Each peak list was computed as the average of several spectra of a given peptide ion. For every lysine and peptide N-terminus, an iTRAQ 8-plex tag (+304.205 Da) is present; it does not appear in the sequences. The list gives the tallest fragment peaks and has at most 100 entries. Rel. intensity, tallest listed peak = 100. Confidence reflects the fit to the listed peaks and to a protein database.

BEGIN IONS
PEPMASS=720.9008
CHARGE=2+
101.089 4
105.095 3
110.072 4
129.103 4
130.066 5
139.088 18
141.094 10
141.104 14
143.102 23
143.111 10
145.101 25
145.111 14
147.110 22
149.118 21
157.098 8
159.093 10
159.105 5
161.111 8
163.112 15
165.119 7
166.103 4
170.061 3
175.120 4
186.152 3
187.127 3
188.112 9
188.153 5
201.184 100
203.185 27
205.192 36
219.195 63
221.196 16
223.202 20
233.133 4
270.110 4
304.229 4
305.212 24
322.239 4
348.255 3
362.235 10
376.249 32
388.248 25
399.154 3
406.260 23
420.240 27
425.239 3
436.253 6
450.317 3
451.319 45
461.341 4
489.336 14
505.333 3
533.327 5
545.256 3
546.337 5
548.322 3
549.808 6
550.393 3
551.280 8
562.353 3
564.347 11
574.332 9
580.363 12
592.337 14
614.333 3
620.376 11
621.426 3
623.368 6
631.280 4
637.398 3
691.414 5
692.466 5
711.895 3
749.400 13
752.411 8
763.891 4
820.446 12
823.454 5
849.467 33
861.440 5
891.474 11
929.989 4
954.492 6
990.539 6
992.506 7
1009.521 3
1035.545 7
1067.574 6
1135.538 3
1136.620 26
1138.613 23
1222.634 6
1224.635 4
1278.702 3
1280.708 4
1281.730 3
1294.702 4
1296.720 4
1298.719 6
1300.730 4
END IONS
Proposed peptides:
* TWPGDEK	99%
Taxon: Escherichia coli
Interpreted peaks: 451.319 y1, 580.363 y2, 752.411 y4, 849.467 y5, 425.239 y5++, 1035.545 y6, 406.260 b1, 592.337 b2, 861.440 b5, 562.353 y2-H2O, 574.332 b2-H2O, 564.347 a2, 711.895 prec-H2O++, 159.093 immonium W, 305.212 tag ion

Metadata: Sample from Escherichia coli. Fragmentation was done with HCD.